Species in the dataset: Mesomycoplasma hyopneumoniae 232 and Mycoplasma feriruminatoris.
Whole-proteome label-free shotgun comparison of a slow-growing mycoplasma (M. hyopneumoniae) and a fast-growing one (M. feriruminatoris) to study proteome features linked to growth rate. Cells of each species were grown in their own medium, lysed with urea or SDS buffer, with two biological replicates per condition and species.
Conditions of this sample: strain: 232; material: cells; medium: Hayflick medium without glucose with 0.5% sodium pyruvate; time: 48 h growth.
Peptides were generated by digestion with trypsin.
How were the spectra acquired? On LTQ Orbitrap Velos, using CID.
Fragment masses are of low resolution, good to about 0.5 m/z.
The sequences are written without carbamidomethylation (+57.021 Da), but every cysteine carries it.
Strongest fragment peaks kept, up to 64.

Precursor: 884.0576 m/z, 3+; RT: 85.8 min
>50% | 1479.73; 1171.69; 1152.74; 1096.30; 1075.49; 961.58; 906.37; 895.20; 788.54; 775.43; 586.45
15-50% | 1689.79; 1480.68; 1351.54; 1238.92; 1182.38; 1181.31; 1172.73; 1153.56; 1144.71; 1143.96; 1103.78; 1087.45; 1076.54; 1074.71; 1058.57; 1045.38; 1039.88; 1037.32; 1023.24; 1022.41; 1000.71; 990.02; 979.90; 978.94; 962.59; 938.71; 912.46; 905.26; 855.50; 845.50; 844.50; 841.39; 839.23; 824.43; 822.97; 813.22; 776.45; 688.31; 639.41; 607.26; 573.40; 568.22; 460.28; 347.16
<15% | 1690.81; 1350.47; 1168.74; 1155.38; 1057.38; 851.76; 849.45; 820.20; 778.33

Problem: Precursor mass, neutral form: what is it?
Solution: In daltons, 2649.151, from (m/z − 1.00728) × 3.

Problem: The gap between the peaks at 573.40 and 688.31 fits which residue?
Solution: The spacing comes out at 114.91. That corresponds to aspartate (D), residue mass 115.03.

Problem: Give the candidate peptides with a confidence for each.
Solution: EYANESFAYCDEPIVSSDIIGDR, very high

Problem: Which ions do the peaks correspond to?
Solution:
m/z 347.16: y3
m/z 460.28: y4
m/z 573.40: y5
m/z 586.45: y11++
m/z 607.26: b5
m/z 688.31: y6
m/z 775.43: y7
m/z 776.45: y7 13C
m/z 788.54: y14++
m/z 824.43: b7-NH3
m/z 841.39: b7
m/z 844.50: y8-H2O
m/z 845.50: b14++
m/z 895.20: b15++
m/z 912.46: b8
m/z 938.71: b16++
m/z 961.58: y9
m/z 962.59: y9 13C
m/z 978.94: y17++
m/z 1022.41: y18++
m/z 1039.88: b18++
m/z 1057.38: b9-H2O
m/z 1074.71: y10
m/z 1075.49: b9
m/z 1076.54: b9 13C
m/z 1096.30: b19++
m/z 1152.74: b20++
m/z 1171.69: y11
m/z 1172.73: y11 13C
m/z 1181.31: b21++
m/z 1238.92: b22++
m/z 1350.47: b11
m/z 1479.73: b12
m/z 1480.68: b12 13C
m/z 1689.79: b14
m/z 1690.81: b14 13C

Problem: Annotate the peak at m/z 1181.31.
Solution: For m/z 1181.31, the assignment is b21++: the first 21 residues (EYANESFAYCDEPIVSSDIIG), charge 2+.